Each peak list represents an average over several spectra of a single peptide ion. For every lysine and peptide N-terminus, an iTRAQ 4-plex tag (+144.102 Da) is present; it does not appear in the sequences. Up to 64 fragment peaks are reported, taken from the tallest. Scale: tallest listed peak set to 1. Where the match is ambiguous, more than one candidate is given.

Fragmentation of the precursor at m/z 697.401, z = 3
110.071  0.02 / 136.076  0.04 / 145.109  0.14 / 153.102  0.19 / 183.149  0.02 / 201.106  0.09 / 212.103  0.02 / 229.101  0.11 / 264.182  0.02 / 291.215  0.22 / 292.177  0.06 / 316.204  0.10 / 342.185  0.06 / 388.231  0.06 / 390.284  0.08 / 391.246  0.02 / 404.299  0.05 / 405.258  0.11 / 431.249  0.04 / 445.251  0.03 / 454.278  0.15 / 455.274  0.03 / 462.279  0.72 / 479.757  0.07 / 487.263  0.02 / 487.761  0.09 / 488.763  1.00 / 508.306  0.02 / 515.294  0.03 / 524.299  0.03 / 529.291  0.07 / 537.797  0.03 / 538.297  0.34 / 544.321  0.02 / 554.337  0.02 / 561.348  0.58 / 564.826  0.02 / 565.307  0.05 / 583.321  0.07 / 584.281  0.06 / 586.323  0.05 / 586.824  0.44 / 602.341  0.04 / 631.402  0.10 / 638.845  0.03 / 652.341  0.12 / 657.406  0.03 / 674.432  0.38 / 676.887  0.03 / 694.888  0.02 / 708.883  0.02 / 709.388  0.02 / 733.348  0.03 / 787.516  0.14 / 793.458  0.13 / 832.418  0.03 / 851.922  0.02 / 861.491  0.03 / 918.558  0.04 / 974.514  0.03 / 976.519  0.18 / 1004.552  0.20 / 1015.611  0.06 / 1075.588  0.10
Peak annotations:
ion	m/z
y1	291.215
y2	405.258
y3	462.279
y4	561.348
y5	674.432
y6	787.516
y7	918.558
y8	1015.611
y8^2	508.306
y12^3	487.263
b3	631.402
b3^2	316.204
b5	861.491
b5^2	431.249
b6	976.519
b6^2	488.763
b7	1075.588
b7^2	538.297
b8^2	586.824
b9^2	652.341
b10^2	708.883
y2-NH3	388.231
y3-NH3	445.251
y4-NH3	544.321
y5-NH3	657.406
b6-H2O^2	479.757
b7-H2O^2	529.291
internal-PM-CO	201.106
internal-PM	229.101
internal-PMI	342.185
internal-PMIL	455.274
internal-PMILV	554.337
whole tag	145.109
b10^2+i	709.388
Best candidate: VKDTEDVPMILVGNK (99%)
Mods: only the fixed ones
Calculated mass: 2089.1818 Da
Share of listed intensity explained: 77%
Bonds covered: 11 of 14

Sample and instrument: The sample analysed here came from Plasmodium falciparum. Note that fragmentation was by HCD.